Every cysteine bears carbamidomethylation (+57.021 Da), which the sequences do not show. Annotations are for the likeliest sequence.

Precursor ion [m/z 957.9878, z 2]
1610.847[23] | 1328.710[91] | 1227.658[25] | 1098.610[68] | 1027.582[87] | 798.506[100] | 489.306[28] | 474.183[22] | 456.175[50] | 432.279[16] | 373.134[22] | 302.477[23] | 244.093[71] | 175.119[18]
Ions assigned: 244.09 [b(2)], 373.13 [b(3)], 432.28 [y(4)], 456.18 [b(4)-H2O], 474.18 [b(4)], 489.31 [y(5)], 798.51 [y(8)], 1027.58 [y(11)], 1098.61 [y(12)], 1227.66 [y(13)], 1328.71 [y(14)]
Top candidate: NEETLTEAGGDPVLGVVSK
Assignment confidence: secure
Also possible: none in contention
Modified residues: none; Molecular formula: C81H135N21O32; Calculated monoisotopic mass: 1913.9582 Da; Precursor mass error: +1.5 ppm; Share of listed intensity explained: 90%; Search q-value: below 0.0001

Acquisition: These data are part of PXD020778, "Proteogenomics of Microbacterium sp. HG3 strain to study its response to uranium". The sample comes from Microbacterium sp. Sample conditions: strain: HG3. The peptides result from digestion with trypsin. Note that the instrument was Q Exactive HF.